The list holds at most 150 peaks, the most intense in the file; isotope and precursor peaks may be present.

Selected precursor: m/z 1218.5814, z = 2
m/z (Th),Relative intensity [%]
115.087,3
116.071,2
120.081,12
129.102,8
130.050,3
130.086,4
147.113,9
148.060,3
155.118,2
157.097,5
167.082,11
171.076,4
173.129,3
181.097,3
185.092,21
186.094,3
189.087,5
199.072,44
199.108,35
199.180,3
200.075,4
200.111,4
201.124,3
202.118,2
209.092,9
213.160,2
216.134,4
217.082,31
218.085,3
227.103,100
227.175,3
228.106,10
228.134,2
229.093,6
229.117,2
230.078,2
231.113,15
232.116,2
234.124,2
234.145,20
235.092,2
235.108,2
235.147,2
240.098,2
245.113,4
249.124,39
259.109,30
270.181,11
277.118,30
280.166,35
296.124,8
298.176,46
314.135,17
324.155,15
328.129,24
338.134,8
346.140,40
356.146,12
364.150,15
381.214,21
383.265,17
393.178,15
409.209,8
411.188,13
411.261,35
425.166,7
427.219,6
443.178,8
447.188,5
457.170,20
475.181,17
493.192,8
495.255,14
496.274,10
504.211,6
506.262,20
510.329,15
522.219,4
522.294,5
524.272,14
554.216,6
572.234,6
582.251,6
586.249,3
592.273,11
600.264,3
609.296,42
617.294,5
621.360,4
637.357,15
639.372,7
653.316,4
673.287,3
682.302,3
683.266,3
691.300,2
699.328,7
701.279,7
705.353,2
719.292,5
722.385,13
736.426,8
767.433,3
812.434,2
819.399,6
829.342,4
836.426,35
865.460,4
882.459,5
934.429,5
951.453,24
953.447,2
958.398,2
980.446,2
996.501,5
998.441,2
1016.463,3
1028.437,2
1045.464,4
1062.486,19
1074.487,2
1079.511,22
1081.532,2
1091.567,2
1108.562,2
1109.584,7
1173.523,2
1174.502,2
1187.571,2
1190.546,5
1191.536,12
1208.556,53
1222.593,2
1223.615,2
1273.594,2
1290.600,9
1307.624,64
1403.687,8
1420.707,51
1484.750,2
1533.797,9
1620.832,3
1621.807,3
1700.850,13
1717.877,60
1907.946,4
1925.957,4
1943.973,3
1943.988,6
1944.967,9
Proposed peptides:
1. EFSEPEPSIIVEQDNINNFSK - 0.99
Modifications: none
Elemental formula: C107H162N26O39
Calculated mass: 2435.1492 Da
Bonds covered: 18 of 20
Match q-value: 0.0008
Taxon: Spodoptera frugiperda
Peak assignments:
| m/z | ion |
|---|---|
| 120.081 | F immonium |
| 129.102 | y1-H2O+ |
| 130.086 | y1-NH3+ |
| 147.113 | y1+ |
| 157.097 | int. PS-CO |
| 167.082 | int. PS-H2O |
| 173.129 | int. SI-CO |
| 185.092 | int. PS |
| 186.094 | int. PS 13C |
| 189.087 | int. SE-CO |
| 199.072 | int. SE-H2O |
| 199.108 | int. EP-CO |
| 199.180 | int. II-CO |
| 200.075 | int. SE-H2O 13C |
| 200.111 | int. EP-CO 13C |
| 201.124 | int. SI |
| 209.092 | int. EP-H2O |
| 213.160 | int. IV |
| 216.134 | y2-H2O+ |
| 217.082 | int. SE |
| 218.085 | int. SE 13C |
| 227.103 | int. EP |
| 227.175 | int. II |
| 228.106 | int. EP 13C |
| 228.134 | int. NI |
| 229.093 | int. NN |
| 229.117 | int. VE |
| 230.078 | int. DN |
| 234.145 | y2+ |
| 235.108 | int. FS |
| 235.147 | y2+ 13C |
| 249.124 | a2+ |
| 259.109 | b2-H2O+ |
| 277.118 | b2+ |
| 280.166 | int. PSI-H2O |
| 296.124 | int. SEP-H2O |
| 298.176 | int. PSI |
| 314.135 | int. SEP |
| 324.155 | int. PEP |
| 338.134 | int. EPE-H2O |
| 346.140 | b3-H2O+ |
| 356.146 | int. EPE |
| 364.150 | b3+ |
| 381.214 | y3+ |
| 411.188 | int. PEPS |
| 411.261 | int. PSII |
| 427.219 | int. EPSI |
| 443.178 | int. SEPE |
| 475.181 | b4-H2O+ |
| 493.192 | b4+ |
| 495.255 | y4+ |
| 510.329 | int. PSIIV |
| 524.272 | int. PEPSI |
| 572.234 | b5-H2O+ |
| 592.273 | y5-NH3+ |
| 609.296 | y5+ |
| 637.357 | int. PEPSII |
| 639.372 | int. PSIIVE |
| 701.279 | b6-H2O+ |
| 705.353 | y6-NH3+ |
| 719.292 | b6+ |
| 722.385 | y6+ |
| 819.399 | y7-NH3+ |
| 836.426 | y7+ |
| 934.429 | y8-NH3+ |
| 951.453 | y8+ |
| 998.441 | b9-H2O+ |
| 1016.463 | b9+ |
| 1062.486 | y9-NH3+ |
| 1079.511 | y9+ |
| 1190.546 | y10-H2O+ |
| 1191.536 | y10-NH3+ |
| 1208.556 | y10+ |
| 1290.600 | y11-NH3+ |
| 1307.624 | y11+ |
| 1403.687 | y12-NH3+ |
| 1420.707 | y12+ |
| 1533.797 | y13+ |
| 1620.832 | y14+ |
| 1700.850 | y15-NH3+ |
| 1717.877 | y15+ |
| 1925.957 | y17-H2O+ |
| 1943.973 | y17+ |

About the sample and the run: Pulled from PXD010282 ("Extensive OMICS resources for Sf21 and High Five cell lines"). The study covers Spodoptera frugiperda and Trichoplusia ni. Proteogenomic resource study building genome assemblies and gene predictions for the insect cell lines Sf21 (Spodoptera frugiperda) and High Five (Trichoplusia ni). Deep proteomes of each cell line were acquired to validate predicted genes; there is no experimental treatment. Recorded for this sample: strain: Sf21; material: cells; extract: tryptic peptides, high pH reversed-phase prefractionated; method: MaxQuant Andromeda peak list, HCD FTMS. Protein digestion was performed with trypsin. The software merged each recognised isotope cluster into one peak at charge 1.